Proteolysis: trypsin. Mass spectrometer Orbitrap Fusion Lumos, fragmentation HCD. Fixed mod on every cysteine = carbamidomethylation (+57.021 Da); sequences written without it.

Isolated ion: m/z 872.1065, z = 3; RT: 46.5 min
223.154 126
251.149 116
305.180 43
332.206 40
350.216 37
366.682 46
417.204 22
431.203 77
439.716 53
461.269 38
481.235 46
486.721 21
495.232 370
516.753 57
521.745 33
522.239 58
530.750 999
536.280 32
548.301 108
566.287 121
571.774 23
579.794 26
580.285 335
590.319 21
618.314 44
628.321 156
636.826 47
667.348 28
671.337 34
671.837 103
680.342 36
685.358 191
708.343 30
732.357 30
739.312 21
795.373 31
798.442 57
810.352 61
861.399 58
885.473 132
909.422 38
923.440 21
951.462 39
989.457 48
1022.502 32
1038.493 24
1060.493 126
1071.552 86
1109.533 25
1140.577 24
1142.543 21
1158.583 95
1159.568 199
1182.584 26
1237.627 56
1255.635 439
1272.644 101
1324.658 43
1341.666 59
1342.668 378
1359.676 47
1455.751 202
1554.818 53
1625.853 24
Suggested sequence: HIVMHNEQAVISPSWSIHSGVGTK (50%); or HLVMHNEQAVISPSWSIHSGVGTK (50%)
Neutral mass: 2613.298 Da
Peak annotations (first sequence):
223.154  a2
251.149  b2
305.180  y3
332.206  b3-H2O
350.216  b3
366.682  b6^2
431.203  b7^2
461.269  y5
486.721  b8-NH3^2
495.232  b8^2
521.745  b9-H2O^2
522.239  b9-NH3^2
530.750  b9^2
536.280  y10^2
548.301  y6
571.774  b10-NH3^2
579.794  y11^2
580.285  b10^2
590.319  a5
618.314  b5
628.321  y12^2
636.826  b11^2
667.348  y7-H2O
671.337  b12-H2O^2
671.837  y13^2
680.342  b12^2
685.358  y7
708.343  int. PSWSIH
732.357  b6
798.442  y8
861.399  b7
885.473  y9
989.457  b8
1060.493  b9
1071.552  y10
1140.577  y11-H2O
1142.543  b10-NH3
1158.583  y11
1159.568  b10
1182.584  y22^2
1237.627  y12-H2O
1255.635  y12
1272.644  b11
1324.658  y13-H2O
1341.666  b12-H2O
1342.668  y13
1359.676  b12
1455.751  y14
1554.818  y15
1625.853  y16